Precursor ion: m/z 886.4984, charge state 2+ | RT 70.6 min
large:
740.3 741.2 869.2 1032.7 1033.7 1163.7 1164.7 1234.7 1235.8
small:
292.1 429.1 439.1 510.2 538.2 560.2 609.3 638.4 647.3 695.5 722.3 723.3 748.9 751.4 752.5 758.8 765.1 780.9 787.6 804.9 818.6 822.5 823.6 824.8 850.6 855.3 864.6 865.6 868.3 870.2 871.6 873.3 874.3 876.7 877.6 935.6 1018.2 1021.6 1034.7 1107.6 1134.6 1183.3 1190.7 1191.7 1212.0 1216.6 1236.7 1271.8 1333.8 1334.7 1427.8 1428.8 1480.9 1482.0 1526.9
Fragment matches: {"1032.7": "y10", "1033.7": "y10 iso1", "1234.7": "y12", "1163.7": "y11", "741.2": "y14 2+", "1235.8": "y12 iso1", "1164.7": "y11 iso1", "740.3": "b6", "439.1": "b3", "1333.8": "y13", "292.1": "b2", "638.4": "y6", "1482.0": "y14 iso1", "1334.7": "y13 iso1", "751.4": "y7", "1480.9": "y14", "609.3": "b5", "877.6": "p-H2O 2+", "822.5": "y8", "1271.8": "b11", "510.2": "a4", "723.3": "b6-NH3", "1427.8": "b13", "1134.6": "b10", "538.2": "b4", "722.3": "b6-H2O", "1526.9": "b14", "935.6": "y9", "752.5": "y7 iso1", "1428.8": "b13 iso1", "823.6": "y8 iso1"}
ID: YQFVAMPLALHGVVVK (99%)
Modifications: none
Explained intensity: 70%
Bond coverage: 12 of 15
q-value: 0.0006
Source protein: M18 family aminopeptidase (SAMN02745229_02352, A0A1M5ZKM1)
Species: Butyrivibrio fibrisolvens
Precursor neutral mass: 1770.982 Da
Order taken from the database: Y1-Q2, G12-V13, V15-K16

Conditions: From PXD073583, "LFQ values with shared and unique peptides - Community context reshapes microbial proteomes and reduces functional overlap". The sample: medium: YCFA medium. Protein digestion was performed with trypsin. Note that fragmentation was by CID. Fragment tolerance: 0.5 m/z.